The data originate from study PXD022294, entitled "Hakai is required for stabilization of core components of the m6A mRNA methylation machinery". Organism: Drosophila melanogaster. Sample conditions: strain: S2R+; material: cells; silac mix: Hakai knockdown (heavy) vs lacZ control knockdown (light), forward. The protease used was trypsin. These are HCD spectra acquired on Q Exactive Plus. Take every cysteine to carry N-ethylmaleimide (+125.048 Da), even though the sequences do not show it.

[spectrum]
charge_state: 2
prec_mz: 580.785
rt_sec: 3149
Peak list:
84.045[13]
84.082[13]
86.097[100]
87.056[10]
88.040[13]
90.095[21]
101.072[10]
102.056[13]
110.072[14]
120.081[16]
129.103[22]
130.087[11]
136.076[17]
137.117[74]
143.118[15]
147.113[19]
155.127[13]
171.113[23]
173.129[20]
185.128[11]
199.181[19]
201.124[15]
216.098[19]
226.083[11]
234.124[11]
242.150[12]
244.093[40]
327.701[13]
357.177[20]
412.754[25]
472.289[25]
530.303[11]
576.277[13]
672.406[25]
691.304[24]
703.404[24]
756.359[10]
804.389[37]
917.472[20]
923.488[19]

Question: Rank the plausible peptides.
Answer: {"NEILDYNNR[+10.0083]": "high, 99%"}

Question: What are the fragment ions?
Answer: 84.045 imm(E-H2O); 86.097 imm(L/I); 87.056 a1; 88.040 imm(D); 102.056 imm(E); 136.076 imm(Y); 185.128 y1; 216.098 a2; 226.083 b2-H2O; 244.093 b2; 357.177 b3; 576.277 y4; 691.304 y5; 804.389 y6; 917.472 y7

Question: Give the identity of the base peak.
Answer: m/z 86.097: imm(L/I), the immonium ion of leucine or isoleucine.

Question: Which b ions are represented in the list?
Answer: b2 and b3.

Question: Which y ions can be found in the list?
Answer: y1, y4, y5, y6 and y7.